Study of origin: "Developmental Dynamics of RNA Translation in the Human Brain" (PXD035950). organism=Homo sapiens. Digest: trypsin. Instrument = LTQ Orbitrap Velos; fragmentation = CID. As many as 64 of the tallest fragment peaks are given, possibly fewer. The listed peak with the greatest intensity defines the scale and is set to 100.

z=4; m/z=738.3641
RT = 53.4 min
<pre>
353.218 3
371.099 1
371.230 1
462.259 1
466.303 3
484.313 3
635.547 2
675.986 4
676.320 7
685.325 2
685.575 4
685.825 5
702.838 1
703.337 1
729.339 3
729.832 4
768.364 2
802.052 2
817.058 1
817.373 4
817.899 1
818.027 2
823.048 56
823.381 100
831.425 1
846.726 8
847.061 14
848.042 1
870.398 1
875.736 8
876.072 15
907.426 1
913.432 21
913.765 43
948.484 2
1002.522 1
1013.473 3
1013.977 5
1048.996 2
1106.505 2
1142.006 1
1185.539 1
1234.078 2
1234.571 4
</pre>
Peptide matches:
1. VIISAPSADAPM[Oxidation]FVMGVNHEKYDN[Deamidated]SLK (moderate)
2. VIISAPSADAPM[Oxidation]FVMGVN[Deamidated]HEKYDNSLK (very low)
Localization is not certain.
Source protein: Glyceraldehyde-3-phosphate dehydrogenase (GAPDH, P04406) | Position in protein: 119-145 | Organism: Homo sapiens | Measured neutral mass: 2949.427 Da
Peak labels, taking the likeliest candidate:
462.259,y(4)
466.303,b(5)-H2O
484.313,b(5)
675.986,y(17)(3+)
676.320,y(17)(3+) iso1
685.325,y(25)(4+)
685.575,y(25)(4+) iso1
685.825,y(25)(4+) iso2
702.838,y(12)(2+)
703.337,y(12)(2+) iso1
768.364,y(13)(2+)
817.899,y(14)(2+)
823.048,y(22)(3+)
823.381,y(22)(3+) iso1
846.726,y(23)(3+)
847.061,y(23)(3+) iso1
875.736,y(24)(3+)
876.072,y(24)(3+) iso1
913.432,y(25)(3+)
913.765,y(25)(3+) iso1
1013.473,y(17)(2+)
1013.977,y(17)(2+) iso1
1048.996,y(18)(2+)
1106.505,y(19)(2+)
1185.539,y(21)(2+)
1234.078,y(22)(2+)
1234.571,y(22)(2+) iso1